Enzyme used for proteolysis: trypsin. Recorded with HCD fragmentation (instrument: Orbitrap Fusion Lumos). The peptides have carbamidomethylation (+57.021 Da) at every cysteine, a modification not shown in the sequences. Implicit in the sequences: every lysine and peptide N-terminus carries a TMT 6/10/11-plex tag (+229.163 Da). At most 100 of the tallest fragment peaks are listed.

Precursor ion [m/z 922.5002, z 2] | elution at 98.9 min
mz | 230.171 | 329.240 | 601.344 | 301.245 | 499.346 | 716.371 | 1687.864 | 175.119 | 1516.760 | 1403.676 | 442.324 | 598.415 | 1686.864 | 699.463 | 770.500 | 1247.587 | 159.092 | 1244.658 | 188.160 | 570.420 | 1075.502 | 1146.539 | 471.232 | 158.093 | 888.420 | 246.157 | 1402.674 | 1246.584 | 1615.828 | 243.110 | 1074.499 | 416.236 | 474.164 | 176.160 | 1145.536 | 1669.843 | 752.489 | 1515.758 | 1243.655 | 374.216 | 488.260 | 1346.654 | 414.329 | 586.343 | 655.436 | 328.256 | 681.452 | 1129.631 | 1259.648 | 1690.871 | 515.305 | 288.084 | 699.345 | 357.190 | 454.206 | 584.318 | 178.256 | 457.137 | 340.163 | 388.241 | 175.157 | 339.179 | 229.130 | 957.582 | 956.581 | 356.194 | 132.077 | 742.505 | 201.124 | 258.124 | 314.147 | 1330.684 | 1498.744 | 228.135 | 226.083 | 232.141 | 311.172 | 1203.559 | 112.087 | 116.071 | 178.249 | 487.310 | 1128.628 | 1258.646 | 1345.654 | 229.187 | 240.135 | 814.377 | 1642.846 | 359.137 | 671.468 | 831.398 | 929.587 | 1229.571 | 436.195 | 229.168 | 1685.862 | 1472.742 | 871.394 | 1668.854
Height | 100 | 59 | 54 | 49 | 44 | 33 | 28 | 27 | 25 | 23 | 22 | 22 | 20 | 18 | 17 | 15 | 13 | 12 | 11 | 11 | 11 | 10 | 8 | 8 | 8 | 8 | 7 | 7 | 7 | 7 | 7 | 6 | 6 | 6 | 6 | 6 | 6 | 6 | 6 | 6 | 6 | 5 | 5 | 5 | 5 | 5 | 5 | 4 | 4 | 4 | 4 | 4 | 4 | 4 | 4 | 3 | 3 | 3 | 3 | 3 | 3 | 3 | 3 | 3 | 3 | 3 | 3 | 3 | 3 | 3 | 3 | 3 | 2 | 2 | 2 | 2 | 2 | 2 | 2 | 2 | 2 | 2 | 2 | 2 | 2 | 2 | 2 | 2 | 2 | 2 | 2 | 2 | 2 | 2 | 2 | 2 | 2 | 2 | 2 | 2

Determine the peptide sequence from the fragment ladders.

The neutral mass calculated from the precursor m/z 922.5002 and charge 2+ is 1842.986 Da.

y ions: C-terminus first, starting mass water plus a proton (19.018):
y1 175.119: +156.101 = R
y2 246.157: +71.038 = A
y3 374.216: +128.059 = Q
y4 488.260: +114.044 = N
y5 601.344: +113.084 = L/I
y6 716.371: +115.027 = D
y7 831.398: +115.027 = D
y8 888.420: +57.022 = G
y9 1074.499: +186.079 = W
y10 1145.536: +71.037 = A
y11 1246.584: +101.048 = T
y12 1345.654: +99.070 = V
y13 1402.674: +57.020 = G
y14 1515.758: +113.084 = L/I
The last y ion falls 328.24 short of MH+, which corresponds to V with the terminal +229.16

b fragments, read from the N-terminus, starting with one proton (1.007):
b1 329.240: +328.233 = V with the terminal +229.16
b2 442.324: +113.084 = L/I
b3 499.346: +57.022 = G
b4 598.415: +99.069 = V
b5 699.463: +101.048 = T
b6 770.500: +71.037 = A
b7 956.581: +186.081 = W
b9 1128.628: +172.047 = a mass that would fit D + G
b10 1243.655: +115.027 = D

Matched peptide: VLGVTAWGDDLNQAR. Calculated mass: 1842.979 Da. The mass differences alone cannot distinguish L from I.

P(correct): 99%
Labelled peaks: 112.087 immonium R-NH3; 158.093 y1-NH3; 159.092 immonium W; 175.119 y1; 201.124 internal-VT; 228.135 internal-LN; 229.130 y2-NH3; 230.171 cleaved tag; 243.110 internal-NQ; 246.157 y2; 258.124 internal-AW; 288.084 internal-GDD; 301.245 a1; 314.147 internal-NQA; 329.240 b1; 356.194 internal-LNQ; 357.190 y3-NH3; 359.137 internal-WGD; 374.216 y3; 414.329 a2; 442.324 b2; 471.232 y4-NH3; 474.164 internal-WGDD; 488.260 y4; 499.346 b3; 570.420 a4; 584.318 y5-NH3; 598.415 b4; 601.344 y5; 671.468 a5; 681.452 b5-H2O; 699.345 y6-NH3; 699.463 b5; 716.371 y6; 742.505 a6; 752.489 b6-H2O; 770.500 b6; 814.377 y7-NH3; 831.398 y7; 871.394 y8-NH3; 888.420 y8; 956.581 b7; 957.582 b7 M+1; 1074.499 y9; 1128.628 b9; 1145.536 y10; 1243.655 b10; 1246.584 y11; 1345.654 y12; 1402.674 y13; 1498.744 y14-NH3; 1515.758 y14